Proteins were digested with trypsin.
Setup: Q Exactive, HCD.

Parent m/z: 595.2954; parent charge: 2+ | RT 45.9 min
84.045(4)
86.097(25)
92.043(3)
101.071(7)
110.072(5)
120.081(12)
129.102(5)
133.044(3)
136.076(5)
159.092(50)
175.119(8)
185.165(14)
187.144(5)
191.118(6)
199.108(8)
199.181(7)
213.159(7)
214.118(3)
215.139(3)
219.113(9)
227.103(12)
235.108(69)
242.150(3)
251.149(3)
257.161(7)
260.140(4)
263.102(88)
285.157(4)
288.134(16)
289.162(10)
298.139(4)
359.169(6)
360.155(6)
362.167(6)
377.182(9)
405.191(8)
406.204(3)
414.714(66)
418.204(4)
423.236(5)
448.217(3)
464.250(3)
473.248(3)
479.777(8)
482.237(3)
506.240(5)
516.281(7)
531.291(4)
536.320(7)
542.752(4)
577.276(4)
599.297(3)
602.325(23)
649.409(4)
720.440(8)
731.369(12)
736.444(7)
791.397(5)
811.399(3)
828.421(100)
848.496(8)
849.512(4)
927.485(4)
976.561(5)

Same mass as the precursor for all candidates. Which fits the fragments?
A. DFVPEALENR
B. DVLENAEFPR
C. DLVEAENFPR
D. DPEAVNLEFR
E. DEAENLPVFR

Option: A; peptide: DFVPEALENR. Matched fragment ions of the b and y series: 12 for A, 1 for B, 1 for C, 1 for D and 1 for E.

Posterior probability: 0.99
Peak annotations: Imm-E-H2O = 84.05, Imm-L/I = 86.10, Imm-F = 120.08, y1 = 175.12, int(PE-CO) = 199.11, int(PE) = 227.10, a2 = 235.11, b2 = 263.10, y2 = 289.16, int(PEA) = 298.14, b3 = 362.17, y7-NH3²⁺ = 406.20, y7²⁺ = 414.71, y3 = 418.20, y8²⁺ = 464.25, y4 = 531.29, y5 = 602.33, y6 = 731.37, y7-NH3 = 811.40, y7 = 828.42, y8 = 927.49